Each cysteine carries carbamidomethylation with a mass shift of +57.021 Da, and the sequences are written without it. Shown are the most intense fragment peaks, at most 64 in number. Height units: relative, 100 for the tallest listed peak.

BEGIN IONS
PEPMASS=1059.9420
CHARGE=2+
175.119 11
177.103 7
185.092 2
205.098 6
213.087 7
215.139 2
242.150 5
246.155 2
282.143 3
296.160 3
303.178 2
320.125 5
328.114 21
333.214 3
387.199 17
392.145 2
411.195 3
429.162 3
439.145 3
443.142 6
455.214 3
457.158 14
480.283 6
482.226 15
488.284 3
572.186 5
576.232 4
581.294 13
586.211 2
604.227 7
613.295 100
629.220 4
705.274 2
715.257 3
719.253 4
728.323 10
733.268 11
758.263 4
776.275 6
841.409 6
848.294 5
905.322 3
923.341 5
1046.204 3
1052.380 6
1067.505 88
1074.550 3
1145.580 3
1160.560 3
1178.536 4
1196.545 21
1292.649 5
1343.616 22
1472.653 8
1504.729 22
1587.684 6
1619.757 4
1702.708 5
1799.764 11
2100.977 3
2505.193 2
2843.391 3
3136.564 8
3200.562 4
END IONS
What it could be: {"GFDPDDEFEPELDPEPDR": 0.99}
Formula: C92H127N21O37
Monoisotopic mass: 2117.8702 Da
Explained intensity: 73%
From protein: Cell division protein SepF (sepF2, A0ABY3Z9D7)
Species: Streptomyces rimosus
Precursor neutral mass: 2117.869 Da
Fragment assignments: {"y(1)": 175.119, "a(2)": 177.103, "int(DP-CO)": 185.092, "b(2)": 205.098, "int(DP)": 213.087, "b(3)": 320.125, "int(DPD)": 328.114, "y(3)": 387.199, "int(DEF)": 392.145, "int(DPDD)": 443.142, "int(PELD)": 455.214, "int(PDDE)": 457.158, "int(PDDEF)": 604.227, "y(5)": 613.295, "b(6)-H2O": 629.220, "y(6)": 728.323, "int(PDDEFE)": 733.268, "b(7)-H2O": 758.263, "b(7)": 776.275, "y(7)": 841.409, "b(8)": 923.341, "b(9)": 1052.380, "y(9)": 1067.505, "y(10)-H2O": 1178.536, "y(10)": 1196.545, "y(11)": 1343.616, "y(12)": 1472.653, "y(13)": 1587.684, "y(14)": 1702.708, "y(15)": 1799.764}

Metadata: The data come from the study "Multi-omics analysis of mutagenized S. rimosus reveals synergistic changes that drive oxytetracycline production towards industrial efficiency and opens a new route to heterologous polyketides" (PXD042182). In terms of species, the sample is from Streptomyces rimosus subsp. rimosus. Experimental condition: material: cells. Enzymatic digestion was performed using trypsin. Acquisition was done on Q Exactive HF. Fragment m/z values are singly charged equivalents where a charge could be assigned, and as recorded otherwise.